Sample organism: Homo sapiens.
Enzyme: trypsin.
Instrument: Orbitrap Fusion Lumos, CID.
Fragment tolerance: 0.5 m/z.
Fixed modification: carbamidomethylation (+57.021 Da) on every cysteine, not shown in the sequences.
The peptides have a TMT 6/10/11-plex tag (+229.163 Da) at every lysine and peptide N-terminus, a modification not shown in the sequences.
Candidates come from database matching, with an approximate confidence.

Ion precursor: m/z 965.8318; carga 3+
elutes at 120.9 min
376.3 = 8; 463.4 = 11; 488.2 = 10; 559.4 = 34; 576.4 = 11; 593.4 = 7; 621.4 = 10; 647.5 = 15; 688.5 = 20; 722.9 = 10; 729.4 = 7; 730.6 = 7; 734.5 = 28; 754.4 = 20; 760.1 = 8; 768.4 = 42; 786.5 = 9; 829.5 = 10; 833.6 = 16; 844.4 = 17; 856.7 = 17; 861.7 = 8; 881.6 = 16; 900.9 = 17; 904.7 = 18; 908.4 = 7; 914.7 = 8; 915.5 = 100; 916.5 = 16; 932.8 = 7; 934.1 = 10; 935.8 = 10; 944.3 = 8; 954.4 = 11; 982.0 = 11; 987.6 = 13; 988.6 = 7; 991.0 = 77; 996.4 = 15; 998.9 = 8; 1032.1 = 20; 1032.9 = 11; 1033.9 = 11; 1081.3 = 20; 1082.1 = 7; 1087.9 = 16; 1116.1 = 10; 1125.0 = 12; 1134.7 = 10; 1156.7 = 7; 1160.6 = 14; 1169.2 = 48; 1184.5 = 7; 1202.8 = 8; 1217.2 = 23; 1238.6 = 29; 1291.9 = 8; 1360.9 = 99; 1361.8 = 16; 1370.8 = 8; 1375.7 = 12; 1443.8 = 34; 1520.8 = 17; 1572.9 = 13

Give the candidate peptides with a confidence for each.
TLDGIGEPPEHCPETEAVSALSK
Est. probability: 0.99

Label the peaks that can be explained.
915.5 b7; 1360.9 y11; 991.0 y16^2; 1169.2 y20^2; 768.4 b12^2; 559.4 b3; 1238.6 b10; 734.5 y5; 1217.2 b21^2; 1032.1 b17^2; 688.5 b11^2; 904.7 y7; 1520.8 y12; 881.6 b14^2; 833.6 y6; 916.5 b7+i; 1361.8 y11+i; 647.5 y4; 996.4 b16^2; 987.6 b16-H2O^2; 1375.7 b11; 1125.0 b19^2; 576.4 y3; 463.4 y2; 982.0 y16-H2O^2; 829.5 y13^2; 1116.1 b19-H2O^2; 1134.7 y9; 786.5 b6; 376.3 y1; 729.4 b5

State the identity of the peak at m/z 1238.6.
m/z 1238.6 is labelled b10, which refers to the first 10 residues (TLDGIGEPPE), charge 1+.

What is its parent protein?
Phosphatidylinositol-3,5-bisphosphate 3-phosphatase MTMR4 (MTMR4, Q9NYA4), residues 744 to 766.